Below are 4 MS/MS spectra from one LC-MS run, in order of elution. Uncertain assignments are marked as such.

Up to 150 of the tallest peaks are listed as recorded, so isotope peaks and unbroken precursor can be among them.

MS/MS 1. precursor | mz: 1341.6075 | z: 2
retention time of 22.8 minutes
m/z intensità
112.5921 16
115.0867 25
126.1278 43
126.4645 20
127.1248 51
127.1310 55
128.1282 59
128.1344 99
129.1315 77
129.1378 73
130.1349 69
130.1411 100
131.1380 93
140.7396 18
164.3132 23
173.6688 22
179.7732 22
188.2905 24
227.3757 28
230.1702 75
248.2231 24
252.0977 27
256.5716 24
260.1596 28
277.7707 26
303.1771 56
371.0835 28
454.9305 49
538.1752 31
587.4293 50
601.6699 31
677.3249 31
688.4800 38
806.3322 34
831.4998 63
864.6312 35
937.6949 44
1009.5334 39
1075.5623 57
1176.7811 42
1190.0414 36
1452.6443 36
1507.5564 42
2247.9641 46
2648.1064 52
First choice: [TMT6plex]-K[TMT6plex]EDEDEDEEEEEEREQR picked at isotope +1
Confidence: 60%
Matched peaks: y2 +QR = 303.1771, b1 +[TMT6plex]-K[TMT6plex] = 587.4293, b3 +ED = 831.4998, b5 +ED = 1075.5623, b15^2 = 1190.0414, a2 = 688.4800, whole tag = 230.1702, reporter ion = 126.1278, reporter ion = 127.1248, reporter ion = 127.1310, reporter ion = 128.1282, reporter ion = 128.1344, reporter ion = 129.1315, reporter ion = 129.1378, reporter ion = 130.1349, reporter ion = 130.1411, reporter ion = 131.1380

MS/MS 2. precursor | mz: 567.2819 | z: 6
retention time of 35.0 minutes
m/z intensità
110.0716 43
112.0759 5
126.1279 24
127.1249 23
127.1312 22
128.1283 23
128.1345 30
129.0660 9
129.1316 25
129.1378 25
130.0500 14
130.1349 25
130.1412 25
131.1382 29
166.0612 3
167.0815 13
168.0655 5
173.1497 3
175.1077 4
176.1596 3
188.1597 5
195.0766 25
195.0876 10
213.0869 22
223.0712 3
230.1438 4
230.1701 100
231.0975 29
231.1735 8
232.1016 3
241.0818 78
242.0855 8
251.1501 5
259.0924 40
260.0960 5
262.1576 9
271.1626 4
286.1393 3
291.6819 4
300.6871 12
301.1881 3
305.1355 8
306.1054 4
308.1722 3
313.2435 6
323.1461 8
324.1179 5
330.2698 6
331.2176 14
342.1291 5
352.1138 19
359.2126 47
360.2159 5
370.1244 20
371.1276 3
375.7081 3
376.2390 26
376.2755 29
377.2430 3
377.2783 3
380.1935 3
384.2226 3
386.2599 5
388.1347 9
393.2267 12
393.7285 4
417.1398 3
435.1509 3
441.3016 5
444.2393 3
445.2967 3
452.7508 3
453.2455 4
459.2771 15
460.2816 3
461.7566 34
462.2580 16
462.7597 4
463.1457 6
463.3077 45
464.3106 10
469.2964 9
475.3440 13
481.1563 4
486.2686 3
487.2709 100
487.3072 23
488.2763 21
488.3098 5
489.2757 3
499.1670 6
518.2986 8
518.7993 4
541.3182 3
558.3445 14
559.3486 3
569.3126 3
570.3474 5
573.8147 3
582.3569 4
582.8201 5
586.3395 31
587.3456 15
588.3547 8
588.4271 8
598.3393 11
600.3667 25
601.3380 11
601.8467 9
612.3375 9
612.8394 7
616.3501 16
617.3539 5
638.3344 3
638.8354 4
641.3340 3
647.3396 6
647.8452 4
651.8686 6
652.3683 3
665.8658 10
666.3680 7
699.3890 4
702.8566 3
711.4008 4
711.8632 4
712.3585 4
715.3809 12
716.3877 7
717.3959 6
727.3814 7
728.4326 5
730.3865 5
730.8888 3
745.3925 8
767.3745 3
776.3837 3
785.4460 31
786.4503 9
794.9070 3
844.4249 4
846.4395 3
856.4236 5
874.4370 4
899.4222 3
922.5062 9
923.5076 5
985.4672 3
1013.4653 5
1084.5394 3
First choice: [TMT6plex]-EQVEEK[TMT6plex]EEEEEEEEEIHGQHSK[TMT6plex] picked at isotope +1
Confidence: 99%
Chemical formula: C134[13C]12H228N33[15N]3O56
Explained intensity: 78%
Protein match: Cupin type-1 domain-containing protein (KIW84_061704, A0A9D4W4Y0)
Matched peaks: y1 +K[TMT6plex] = 376.2755, y2 +S = 463.3077, y3 +H = 600.3667, y3^2 = 300.6871, y5 +GQ = 785.4460, y5^2 = 393.2267, y6 +H = 922.5062, y6^2 = 461.7566, y6^3 = 308.1722, y7^2 +I = 518.2986, y8^2 +E = 582.8201, y9^2 +E = 647.3396, y10^2 +E = 711.8632, y11^2 +E = 776.3837, b1 +[TMT6plex]-E = 359.2126, b2 +Q = 487.2709, b3 +V = 586.3395, b4 +E = 715.3809, b5 +E = 844.4249, b7^2 +K[TMT6plex]E = 665.8658, b8^2 +E = 730.3865, b9^2 +E = 794.9070, y2-18 = 445.2967, y3-18 = 582.3569, y3-18^2 = 291.6819, y4-17 = 711.4008, y5-18^2 = 384.2226, y6-18^2 = 452.7508, y6-17^2 = 453.2455, y8-18^2 = 573.8147, y9-18^2 = 638.3344, y10-18^2 = 702.8566, y11-18^2 = 767.3745, b3-17 = 569.3126, a1 = 331.2176, a2 = 459.2771, a3 = 558.3445, internal-HG = 195.0876, internal-EE-28 = 231.0975, internal-EE-18 = 241.0818, internal-IH = 251.1501, internal-EE = 259.0924, internal-HGQ = 323.1461, internal-EEE-18 = 370.1244, internal-EIH = 380.1935, internal-EEE = 388.1347, internal-EK[TMT6plex]-18 = 469.2964, internal-EK[TMT6plex] = 487.3072, internal-EEK[TMT6plex]-18 = 598.3393, internal-EEK[TMT6plex] = 616.3501, internal-EEK[TMT6plex]E = 745.3925, immonium H = 110.0716, whole tag = 230.1701, reporter ion = 126.1279, reporter ion = 127.1249, reporter ion = 127.1312, reporter ion = 128.1283, reporter ion = 128.1345, reporter ion = 129.1316, reporter ion = 129.1378, reporter ion = 130.1349, reporter ion = 130.1412, reporter ion = 131.1382, whole tag iso1 = 231.1735, internal-EE-28 iso1 = 232.1016, internal-EE-18 iso1 = 242.0855, internal-EE iso1 = 260.0960, y3^2 iso1 = 301.1881, b1 iso1 = 360.2159, internal-EEE-18 iso1 = 371.1276, y1 iso1 = 377.2783, y5^2 iso1 = 393.7285, a2 iso1 = 460.2816, y6^2 iso1 = 462.2580, y6^2 iso2 = 462.7597, y2 iso1 = 464.3106, b2 iso1 = 488.2763, internal-EK[TMT6plex] iso1 = 488.3098, b2 iso2 = 489.2757, y7^2 iso1 = 518.7993, a3 iso1 = 559.3486, b3 iso1 = 587.3456, internal-EEK[TMT6plex] iso1 = 617.3539, y9-18^2 iso1 = 638.8354, y9^2 iso1 = 647.8452, b7^2 iso1 = 666.3680, y10^2 iso1 = 712.3585, b4 iso1 = 716.3877, b4 iso2 = 717.3959, b8^2 iso1 = 730.8888, y5 iso1 = 786.4503, y6 iso1 = 923.5076

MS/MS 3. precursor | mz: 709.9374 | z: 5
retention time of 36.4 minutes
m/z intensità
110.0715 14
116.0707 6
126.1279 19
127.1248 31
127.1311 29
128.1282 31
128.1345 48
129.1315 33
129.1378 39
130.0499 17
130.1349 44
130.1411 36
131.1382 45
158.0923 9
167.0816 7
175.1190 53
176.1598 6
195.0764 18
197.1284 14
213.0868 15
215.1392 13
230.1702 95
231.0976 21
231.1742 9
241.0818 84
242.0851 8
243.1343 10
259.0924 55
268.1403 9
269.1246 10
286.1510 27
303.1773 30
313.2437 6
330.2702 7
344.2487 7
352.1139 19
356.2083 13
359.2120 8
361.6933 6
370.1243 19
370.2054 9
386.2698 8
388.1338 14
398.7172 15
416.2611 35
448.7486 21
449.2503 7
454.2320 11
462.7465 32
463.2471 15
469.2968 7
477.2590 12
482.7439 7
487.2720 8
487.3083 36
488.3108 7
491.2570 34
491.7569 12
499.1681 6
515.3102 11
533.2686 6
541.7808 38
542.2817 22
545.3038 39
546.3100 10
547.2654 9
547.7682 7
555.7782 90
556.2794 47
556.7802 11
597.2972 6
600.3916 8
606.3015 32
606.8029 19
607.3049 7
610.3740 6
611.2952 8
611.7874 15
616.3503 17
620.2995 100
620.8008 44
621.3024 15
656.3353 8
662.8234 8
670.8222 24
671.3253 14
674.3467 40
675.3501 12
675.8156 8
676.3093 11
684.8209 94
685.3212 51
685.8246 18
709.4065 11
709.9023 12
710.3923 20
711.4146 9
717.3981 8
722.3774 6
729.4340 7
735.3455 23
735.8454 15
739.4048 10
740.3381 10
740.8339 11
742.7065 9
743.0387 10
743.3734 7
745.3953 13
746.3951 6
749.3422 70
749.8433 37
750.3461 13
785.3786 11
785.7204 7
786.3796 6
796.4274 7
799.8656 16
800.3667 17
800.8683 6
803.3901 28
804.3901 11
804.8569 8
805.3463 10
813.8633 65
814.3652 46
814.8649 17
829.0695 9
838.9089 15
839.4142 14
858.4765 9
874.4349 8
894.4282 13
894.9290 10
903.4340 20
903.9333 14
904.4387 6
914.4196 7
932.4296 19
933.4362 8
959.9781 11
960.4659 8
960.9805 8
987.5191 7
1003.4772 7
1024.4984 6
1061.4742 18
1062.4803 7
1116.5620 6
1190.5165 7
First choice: [TMT6plex]-RESHGQGEEEEELEK[TMT6plex]EEEEEEEIQR picked at isotope +1
Confidence: 99%
Chemical formula: C139[13C]8H232N38[15N]2O61
Explained intensity: 80%
Matched peaks: y1 +R = 175.1190, y2 +Q = 303.1773, y3 +I = 416.2611, y4 +E = 545.3038, y5 +E = 674.3467, y6 +E = 803.3901, y7 +E = 932.4296, y8 +E = 1061.4742, y9 +E = 1190.5165, y11^2 +K[TMT6plex]E = 838.9089, y12^2 +E = 903.4340, y13^2 +L = 959.9781, y14^2 +E = 1024.4984, b1 +[TMT6plex]-R = 386.2698, b2 +E = 515.3102, b4 +SH = 739.4048, b4^2 = 370.2054, b5 +G = 796.4274, b5^2 = 398.7172, b6^2 +Q = 462.7465, b7^2 +G = 491.2570, b8^2 +E = 555.7782, b9^2 +E = 620.2995, b10^2 +E = 684.8209, b11^2 +E = 749.3422, b12^2 +E = 813.8633, b15^3 +LEK[TMT6plex] = 742.7065, y1-17 = 158.0923, y2-17 = 286.1510, y5-18 = 656.3353, y6-18 = 785.3786, y7-18 = 914.4196, y12-18^2 = 894.4282, b4-17 = 722.3774, b4-17^2 = 361.6933, b6-17^2 = 454.2320, b7-17^2 = 482.7439, b8-17^2 = 547.2654, b9-18^2 = 611.2952, b9-17^2 = 611.7874, b10-18^2 = 675.8156, b10-17^2 = 676.3093, b11-18^2 = 740.3381, b11-17^2 = 740.8339, b12-18^2 = 804.8569, b12-17^2 = 805.3463, a4 = 711.4146, internal-EL-28 = 215.1392, internal-EE-28 = 231.0976, internal-EE-18 = 241.0818, internal-EL = 243.1343, internal-EE = 259.0924, internal-EEE-18 = 370.1243, internal-EEE = 388.1338, internal-EK[TMT6plex]-18 = 469.2968, internal-EK[TMT6plex] = 487.3083, internal-LEK[TMT6plex] = 600.3916, internal-EK[TMT6plex]E = 616.3503, internal-ELEK[TMT6plex] = 729.4340, internal-EK[TMT6plex]EE = 745.3953, immonium H = 110.0715, whole tag = 230.1702, reporter ion = 126.1279, reporter ion = 127.1248, reporter ion = 127.1311, reporter ion = 128.1282, reporter ion = 128.1345, reporter ion = 129.1315, reporter ion = 129.1378, reporter ion = 130.1349, reporter ion = 130.1411, reporter ion = 131.1382, whole tag iso1 = 231.1742, internal-EE-18 iso1 = 242.0851, b6^2 iso1 = 463.2471, internal-EK[TMT6plex] iso1 = 488.3108, b7^2 iso1 = 491.7569, y4 iso1 = 546.3100, b8-17^2 iso1 = 547.7682, b8^2 iso1 = 556.2794, b8^2 iso2 = 556.7802, b9^2 iso1 = 620.8008, b9^2 iso2 = 621.3024, y5 iso1 = 675.3501, b10^2 iso1 = 685.3212, b10^2 iso2 = 685.8246, b15^3 iso1 = 743.0387, b15^3 iso2 = 743.3734, internal-EK[TMT6plex]EE iso1 = 746.3951, b11^2 iso1 = 749.8433, b11^2 iso2 = 750.3461, y6-18 iso1 = 786.3796, y6 iso1 = 804.3901, b12^2 iso1 = 814.3652, b12^2 iso2 = 814.8649, y11^2 iso1 = 839.4142, y12-18^2 iso1 = 894.9290, y12^2 iso1 = 903.9333, y12^2 iso2 = 904.4387, y7 iso1 = 933.4362, y8 iso1 = 1062.4803

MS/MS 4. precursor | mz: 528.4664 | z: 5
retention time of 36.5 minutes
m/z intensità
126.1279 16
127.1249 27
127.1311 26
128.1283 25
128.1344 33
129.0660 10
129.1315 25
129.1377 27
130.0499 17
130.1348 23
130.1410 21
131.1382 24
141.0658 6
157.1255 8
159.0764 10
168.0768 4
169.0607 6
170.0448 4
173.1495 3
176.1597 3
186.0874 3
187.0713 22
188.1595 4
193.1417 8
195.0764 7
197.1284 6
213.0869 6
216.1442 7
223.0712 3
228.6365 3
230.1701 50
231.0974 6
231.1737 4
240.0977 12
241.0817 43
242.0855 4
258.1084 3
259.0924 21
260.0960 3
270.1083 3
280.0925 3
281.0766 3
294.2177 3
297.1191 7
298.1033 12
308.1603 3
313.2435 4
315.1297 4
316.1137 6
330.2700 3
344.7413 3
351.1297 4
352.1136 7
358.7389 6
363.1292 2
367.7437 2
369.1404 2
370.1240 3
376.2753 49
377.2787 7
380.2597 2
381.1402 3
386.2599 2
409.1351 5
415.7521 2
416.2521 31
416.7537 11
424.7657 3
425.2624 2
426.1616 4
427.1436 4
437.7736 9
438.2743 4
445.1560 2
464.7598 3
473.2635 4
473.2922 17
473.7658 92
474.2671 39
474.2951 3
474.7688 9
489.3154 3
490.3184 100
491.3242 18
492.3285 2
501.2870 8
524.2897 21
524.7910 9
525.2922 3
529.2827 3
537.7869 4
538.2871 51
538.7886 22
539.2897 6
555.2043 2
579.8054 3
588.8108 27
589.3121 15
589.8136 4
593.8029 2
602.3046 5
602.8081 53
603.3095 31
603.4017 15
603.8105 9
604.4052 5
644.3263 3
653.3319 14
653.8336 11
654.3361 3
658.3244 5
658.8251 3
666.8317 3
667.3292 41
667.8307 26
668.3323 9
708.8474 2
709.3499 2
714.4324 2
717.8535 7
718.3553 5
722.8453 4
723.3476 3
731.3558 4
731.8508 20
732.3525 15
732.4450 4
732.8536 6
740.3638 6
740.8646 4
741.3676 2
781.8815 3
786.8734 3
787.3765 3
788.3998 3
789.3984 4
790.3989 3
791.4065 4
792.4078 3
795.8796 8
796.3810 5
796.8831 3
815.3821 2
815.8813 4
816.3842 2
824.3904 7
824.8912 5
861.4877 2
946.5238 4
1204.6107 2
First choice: [TMT6plex]-K[TMT6plex]EDDEEEEQGEEEINK[TMT6plex] picked at isotope +1
Confidence: 99%
Chemical formula: C101[13C]12H180N23[15N]3O45
Explained intensity: 77%
Matched peaks: y1 +K[TMT6plex] = 376.2753, y2 +N = 490.3184, y3 +I = 603.4017, y4 +E = 732.4450, y5 +E = 861.4877, b1^2 +[TMT6plex]-K[TMT6plex] = 294.2177, b2^2 +E = 358.7389, b3^2 +D = 416.2521, b4 +D = 946.5238, b4^2 = 473.7658, b5^2 +E = 538.2871, b6 +E = 1204.6107, b6^2 = 602.8081, b7^2 +E = 667.3292, b8^2 +E = 731.8508, b9^2 +Q = 795.8796, b10^2 +G = 824.3904, y2-17 = 473.2922, y4-18 = 714.4324, b4-18^2 = 464.7598, b6-18^2 = 593.8029, b7-18^2 = 658.3244, b8-18^2 = 722.8453, b9-18^2 = 786.8734, b10-18^2 = 815.3821, b10-17^2 = 815.8813, internal-GE-28 = 159.0764, internal-GE-18 = 169.0607, internal-QG = 186.0874, internal-GE = 187.0713, internal-EE-28 = 231.0974, internal-EQ-18 = 240.0977, internal-EE-18 = 241.0817, internal-EQ = 258.1084, internal-EE = 259.0924, internal-EQG-18 = 297.1191, internal-GEE-18 = 298.1033, internal-EQG = 315.1297, internal-GEE = 316.1137, internal-GEEE = 445.1560, whole tag = 230.1701, reporter ion = 126.1279, reporter ion = 127.1249, reporter ion = 127.1311, reporter ion = 128.1283, reporter ion = 128.1344, reporter ion = 129.1315, reporter ion = 129.1377, reporter ion = 130.1348, reporter ion = 130.1410, reporter ion = 131.1382, whole tag iso1 = 231.1737, internal-EE-18 iso1 = 242.0855, internal-EE iso1 = 260.0960, y1 iso1 = 377.2787, b3^2 iso1 = 416.7537, b4^2 iso1 = 474.2671, y2-17 iso1 = 474.2951, b4^2 iso2 = 474.7688, y2 iso1 = 491.3242, y2 iso2 = 492.3285, b5^2 iso1 = 538.7886, b5^2 iso2 = 539.2897, b6^2 iso1 = 603.3095, b6^2 iso2 = 603.8105, y3 iso1 = 604.4052, b7-18^2 iso1 = 658.8251, b7^2 iso1 = 667.8307, b7^2 iso2 = 668.3323, b8-18^2 iso1 = 723.3476, b8^2 iso1 = 732.3525, b8^2 iso2 = 732.8536, b9-18^2 iso1 = 787.3765, b9^2 iso1 = 796.3810, b9^2 iso2 = 796.8831, b10-17^2 iso1 = 816.3842, b10^2 iso1 = 824.8912

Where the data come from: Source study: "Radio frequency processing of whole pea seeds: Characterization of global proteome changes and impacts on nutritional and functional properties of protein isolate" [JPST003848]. The sample was sourced from Lathyrus oleraceus subsp. oleraceus. The sample: material: seed protein isolate. Protein digestion was performed with trypsin. The measurements used Q Exactive as the mass spectrometer and HCD for fragmentation.